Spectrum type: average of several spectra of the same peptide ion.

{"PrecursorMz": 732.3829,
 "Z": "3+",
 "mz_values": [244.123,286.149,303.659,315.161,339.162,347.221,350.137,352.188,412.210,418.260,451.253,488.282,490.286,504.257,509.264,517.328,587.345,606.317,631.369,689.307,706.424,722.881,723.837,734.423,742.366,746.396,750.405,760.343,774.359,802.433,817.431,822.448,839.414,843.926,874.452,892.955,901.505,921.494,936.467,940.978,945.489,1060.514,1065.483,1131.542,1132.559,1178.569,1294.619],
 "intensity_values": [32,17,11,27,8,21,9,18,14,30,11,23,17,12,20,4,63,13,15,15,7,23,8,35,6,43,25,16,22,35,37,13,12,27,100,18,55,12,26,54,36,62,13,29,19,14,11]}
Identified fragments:
mz,ion
347.22,y3
418.26,y4
517.33,y5
631.37,y6
746.40,y7
817.43,y8
874.45,y9
945.49,y10
1060.51,y11
1131.54,y12
1294.62,y13
843.93,y17^2+
940.98,y19^2+
244.12,b3
315.16,b4
412.21,b5
509.26,b6
606.32,b7
802.43,b9
901.51,b10
488.28,int(PPPPV)
587.35,int(PPPPVV)
1132.56,y12 iso1
Putative peptide: TAAAPPPPVVYADAGADNVASLK
P(correct): 99%
Lower-ranked matches: n/a
Formula: C98H155N25O32 | Theoretical neutral mass: 2194.1270 Da | Explained intensity: 68% | Bond coverage: 17 of 22 | Stretches of unproven order: T1-A3, P8-V9, S21-K23

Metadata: The sample was prepared from Zea mays. The peptide ions were fragmented by CID.